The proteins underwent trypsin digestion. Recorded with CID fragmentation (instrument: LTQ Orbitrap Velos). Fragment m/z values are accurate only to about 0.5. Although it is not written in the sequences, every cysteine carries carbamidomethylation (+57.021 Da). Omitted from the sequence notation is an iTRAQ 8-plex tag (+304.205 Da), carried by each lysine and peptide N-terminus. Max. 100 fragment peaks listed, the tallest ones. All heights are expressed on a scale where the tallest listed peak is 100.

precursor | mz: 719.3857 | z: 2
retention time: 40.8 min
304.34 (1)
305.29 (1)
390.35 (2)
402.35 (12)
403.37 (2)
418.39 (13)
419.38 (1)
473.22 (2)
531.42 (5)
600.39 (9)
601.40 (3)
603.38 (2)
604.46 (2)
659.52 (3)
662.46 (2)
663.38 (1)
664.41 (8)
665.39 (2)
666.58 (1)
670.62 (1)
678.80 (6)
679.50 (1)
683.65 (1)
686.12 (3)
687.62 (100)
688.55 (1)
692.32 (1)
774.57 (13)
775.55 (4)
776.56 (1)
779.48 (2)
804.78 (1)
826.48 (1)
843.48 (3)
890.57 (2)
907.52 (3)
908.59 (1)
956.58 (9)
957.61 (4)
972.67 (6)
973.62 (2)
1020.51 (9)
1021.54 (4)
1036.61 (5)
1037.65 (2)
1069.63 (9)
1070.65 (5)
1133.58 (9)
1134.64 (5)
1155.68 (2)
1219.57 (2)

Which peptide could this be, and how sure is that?
1. LLQDM[Oxidation]DINR: 98%

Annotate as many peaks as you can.
402.35: y3 +INR
664.41: y5 +M[Oxidation]D
907.52: y7 +QD
1020.51: y8 +L
418.39: b1 +L
531.42: b2 +L
659.52: b3 +Q
774.57: b4 +D
1036.61: b6 +M[Oxidation]D
403.37: y3 M+1
419.38: b1 M+1
665.39: y5 M+1
775.55: b4 M+1
908.59: y7 M+1
1021.54: y8 M+1
1037.65: b6 M+1